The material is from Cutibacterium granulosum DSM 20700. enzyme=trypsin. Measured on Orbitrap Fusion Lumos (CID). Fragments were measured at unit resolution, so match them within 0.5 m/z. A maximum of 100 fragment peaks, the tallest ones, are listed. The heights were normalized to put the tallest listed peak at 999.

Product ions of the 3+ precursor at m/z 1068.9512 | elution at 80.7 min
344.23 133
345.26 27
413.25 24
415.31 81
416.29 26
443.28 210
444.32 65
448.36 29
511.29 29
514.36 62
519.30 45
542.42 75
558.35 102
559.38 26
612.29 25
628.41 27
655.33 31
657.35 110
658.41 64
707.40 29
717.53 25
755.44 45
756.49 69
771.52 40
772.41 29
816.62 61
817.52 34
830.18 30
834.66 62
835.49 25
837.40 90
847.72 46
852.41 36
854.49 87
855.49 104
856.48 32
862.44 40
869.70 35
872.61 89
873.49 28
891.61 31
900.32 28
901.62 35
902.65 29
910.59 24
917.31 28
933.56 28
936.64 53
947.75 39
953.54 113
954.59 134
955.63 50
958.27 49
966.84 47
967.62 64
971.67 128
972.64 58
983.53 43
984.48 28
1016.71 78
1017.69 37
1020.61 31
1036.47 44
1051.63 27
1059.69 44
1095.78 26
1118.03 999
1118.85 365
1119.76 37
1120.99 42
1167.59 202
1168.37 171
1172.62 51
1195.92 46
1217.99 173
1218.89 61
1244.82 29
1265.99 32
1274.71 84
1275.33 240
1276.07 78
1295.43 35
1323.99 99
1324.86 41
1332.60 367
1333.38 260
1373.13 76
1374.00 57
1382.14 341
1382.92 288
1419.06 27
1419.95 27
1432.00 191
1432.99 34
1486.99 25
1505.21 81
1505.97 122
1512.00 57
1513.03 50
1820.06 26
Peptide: VPFVVDNTVPTAALIRPLELGADVVVASLTK (very high, 99%)
Mods: none
Molecular formula: C147H246N36O43
Monoisotopic mass: 3203.8170 Da
Precursor error: +4.6 ppm
Protein: O-acetylhomoserine aminocarboxypropyltransferase (L860_07210, A0A9X5LTG9)
Taxon: Cutibacterium granulosum
Observed mass: 3203.832 Da
Peak assignments: b3+ 344.23; a4+ 415.31; b4+ 443.28; b4+ iso1 444.32; y4+ 448.36; a5+ 514.36; y5+ 519.30; b5+ 542.42; b6+ 657.35; y7+ 717.53; y15++ 756.49; b7+ 771.52; y8+ 816.62; y8+ iso1 817.52; y16++ 834.66; b8-H2O+ 854.49; b8-NH3+ 855.49; b8-NH3+ iso1 856.48; b8+ 872.61; b8+ iso1 873.49; y18++ 947.75; b9-H2O+ 953.54; y28+++ or b9-NH3+ 954.59; b9+ 971.67; b9+ iso1 972.64; b10-NH3+ 1051.63; y11+ 1059.69; y22++ 1118.03; y23++ 1167.59; y12+ 1172.62; y24++ 1217.99; b24++ 1244.82; y25++ 1274.71; y26++ 1332.60; y27++ 1382.14; y29++ 1505.21; y15+ 1512.00; y15+ iso1 1513.03